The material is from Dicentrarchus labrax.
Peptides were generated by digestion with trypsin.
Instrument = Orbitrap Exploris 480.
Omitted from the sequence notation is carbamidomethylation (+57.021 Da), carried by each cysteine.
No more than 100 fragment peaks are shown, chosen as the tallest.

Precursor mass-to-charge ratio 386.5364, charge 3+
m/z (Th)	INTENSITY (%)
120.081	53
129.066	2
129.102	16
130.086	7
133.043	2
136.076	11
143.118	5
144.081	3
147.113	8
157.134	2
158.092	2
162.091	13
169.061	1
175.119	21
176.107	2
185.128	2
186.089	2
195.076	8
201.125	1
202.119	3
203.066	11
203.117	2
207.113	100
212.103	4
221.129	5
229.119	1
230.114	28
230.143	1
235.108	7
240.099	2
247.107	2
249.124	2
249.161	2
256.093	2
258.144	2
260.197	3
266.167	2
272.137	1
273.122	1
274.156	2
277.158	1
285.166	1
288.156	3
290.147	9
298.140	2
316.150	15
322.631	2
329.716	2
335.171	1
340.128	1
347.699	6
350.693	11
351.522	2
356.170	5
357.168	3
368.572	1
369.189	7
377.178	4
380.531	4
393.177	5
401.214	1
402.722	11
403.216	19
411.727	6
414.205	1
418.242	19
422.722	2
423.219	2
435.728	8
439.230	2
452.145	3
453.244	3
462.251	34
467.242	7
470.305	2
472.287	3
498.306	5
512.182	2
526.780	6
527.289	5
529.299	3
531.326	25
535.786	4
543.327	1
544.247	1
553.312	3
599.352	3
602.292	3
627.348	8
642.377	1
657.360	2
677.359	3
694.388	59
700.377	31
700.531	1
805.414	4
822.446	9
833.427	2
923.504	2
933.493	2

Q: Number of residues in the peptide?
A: 9 residues.

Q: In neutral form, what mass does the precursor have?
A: Neutral mass = 3 × (m/z − 1.00728) = 1156.587 Da.

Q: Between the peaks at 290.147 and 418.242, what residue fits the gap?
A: Subtraction gives 128.095, which matches the residue mass of lysine (K) (128.095).

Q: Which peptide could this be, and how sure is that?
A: SFTQYLKDR
Probability: 99%
Lower-ranked matches: none

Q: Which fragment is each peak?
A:
m/z 120.081: Imm-F
m/z 136.076: Imm-Y
m/z 158.092: y1-NH3+
m/z 175.119: y1+
m/z 202.119: int(TQ-CO)
m/z 207.113: a2+
m/z 212.103: int(TQ-H2O)
m/z 221.129: int(FT-CO)
m/z 230.114: int(TQ)
m/z 235.108: b2+
m/z 249.124: int(FT)
m/z 266.167: y4++
m/z 272.137: y2-H2O+
m/z 273.122: y2-NH3+
m/z 290.147: y2+
m/z 347.699: y5++
m/z 380.531: parent-H2O+++
m/z 393.177: int(TQY)
m/z 401.214: y3-NH3+
m/z 402.722: y6-H2O++
m/z 403.216: y6-NH3++
m/z 411.727: y6++
m/z 418.242: y3+
m/z 453.244: y7-H2O++
m/z 462.251: y7++
m/z 526.780: y8-H2O++
m/z 531.326: y4+
m/z 535.786: y8++
m/z 677.359: y5-NH3+
m/z 694.388: y5+
m/z 805.414: y6-NH3+
m/z 822.446: y6+
m/z 923.504: y7+